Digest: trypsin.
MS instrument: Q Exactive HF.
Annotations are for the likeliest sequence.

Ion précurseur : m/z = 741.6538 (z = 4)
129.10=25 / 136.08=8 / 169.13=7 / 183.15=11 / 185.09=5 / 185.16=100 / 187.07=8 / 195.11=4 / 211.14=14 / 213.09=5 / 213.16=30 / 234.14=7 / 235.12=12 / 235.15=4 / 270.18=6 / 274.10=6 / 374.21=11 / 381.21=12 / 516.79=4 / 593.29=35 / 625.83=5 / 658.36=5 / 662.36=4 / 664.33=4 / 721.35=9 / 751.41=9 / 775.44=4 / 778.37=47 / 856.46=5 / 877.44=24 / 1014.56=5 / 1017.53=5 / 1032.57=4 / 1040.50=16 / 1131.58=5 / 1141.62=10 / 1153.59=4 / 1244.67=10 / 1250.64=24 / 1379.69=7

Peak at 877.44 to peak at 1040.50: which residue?
The spacing of 163.06 matches tyrosine (Y), whose residue mass is 163.06.

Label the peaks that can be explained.
y_2+ +SK at 234.14 | y_3+ +F at 381.21 | y_5+ +PD at 593.29 | y_6+ +A at 664.33 | y_7+ +G at 721.35 | y_8+ +G at 778.37 | y_9+ +V at 877.44 | y_10+ +Y at 1040.50 | y_11+ +L at 1153.59 | y_12+ +P at 1250.64 | y_12++ at 625.83 | y_13+ +E at 1379.69 | y_21++ at 1141.62 | b_2+ +VL at 213.16 | b_3+ +G at 270.18 | y_1-H2O+ at 129.10 | a_2+ at 185.16 | int(PL-CO) at 183.15 | int(SP) at 185.09 | int(GE) at 187.07 | int(PL) at 211.14 | int(PD) at 213.09 | int(PH) at 235.12 | int(GES) at 274.10 | int(PLY) at 374.21 | int(PHTVLN) at 662.36 | imm. Y at 136.08

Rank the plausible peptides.
VLGESPVPHTVLNLKEPLYVGGAPDFSK
Certainty: high, 99%

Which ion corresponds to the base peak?
At m/z 185.16 the ion is a_2+, which denotes the first 2 residues (VL), charge 1+, minus CO.

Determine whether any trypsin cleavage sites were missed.
Yes; the enzyme missed 1, after K15.

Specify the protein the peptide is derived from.
Isoform 6 of Agrin (AGRN, O00468-6), residues 1746 to 1773.